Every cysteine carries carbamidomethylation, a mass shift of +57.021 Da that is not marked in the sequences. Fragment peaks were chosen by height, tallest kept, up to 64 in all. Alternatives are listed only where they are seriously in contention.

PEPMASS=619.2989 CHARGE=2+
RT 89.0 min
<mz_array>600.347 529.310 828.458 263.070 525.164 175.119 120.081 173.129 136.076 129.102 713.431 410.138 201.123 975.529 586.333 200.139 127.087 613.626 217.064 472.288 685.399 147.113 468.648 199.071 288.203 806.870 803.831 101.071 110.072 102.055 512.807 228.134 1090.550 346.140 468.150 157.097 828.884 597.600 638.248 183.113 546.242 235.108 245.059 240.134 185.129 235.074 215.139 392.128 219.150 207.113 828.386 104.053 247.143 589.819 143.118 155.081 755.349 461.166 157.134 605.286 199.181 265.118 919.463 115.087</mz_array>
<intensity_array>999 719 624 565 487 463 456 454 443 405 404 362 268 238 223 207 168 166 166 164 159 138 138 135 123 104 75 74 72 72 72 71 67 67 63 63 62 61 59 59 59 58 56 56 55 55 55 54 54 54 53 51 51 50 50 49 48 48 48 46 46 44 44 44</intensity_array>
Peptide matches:
1) M[+15.9949]DFDIAGPSIR	0.99
Mods: oxidation on M1
Chemical formula: C53H84N14O18S
Mass error: +1.9 ppm
Explained intensity: 67%
Bond coverage: 9 of 10
Organism: Homo sapiens
Fragment ions:
| m/z | ion |
|---|---|
| 175.119 | y1 |
| 288.203 | y2 |
| 472.288 | y4 |
| 529.310 | y5 |
| 600.347 | y6 |
| 713.431 | y7 |
| 828.458 | y8 |
| 975.529 | y9 |
| 1090.550 | y10 |
| 263.070 | b2 |
| 410.138 | b3 |
| 525.164 | b4 |
| 638.248 | b5 |
| 199.071 | b2-CH4SO |
| 245.059 | b2-H2O |
| 346.140 | b3-CH4SO |
| 392.128 | b3-H2O |
| 461.166 | b4-CH4SO |
| 235.074 | a2 |
| 127.087 | internal GP-CO |
| 155.081 | internal GP |
| 157.134 | internal IA-CO |
| 173.129 | internal SI-CO |
| 183.113 | internal SI-H2O |
| 185.129 | internal IA |
| 201.123 | internal SI |
| 104.053 | immonium M |
| 120.081 | immonium F |

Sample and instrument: Sample organism: Homo sapiens. Sample details: strain: K562; material: nuclear fraction; extract: total protein; method: nanoLC-MS/MS Q Exactive Plus, data-dependent. Spectra were acquired by HCD fragmentation.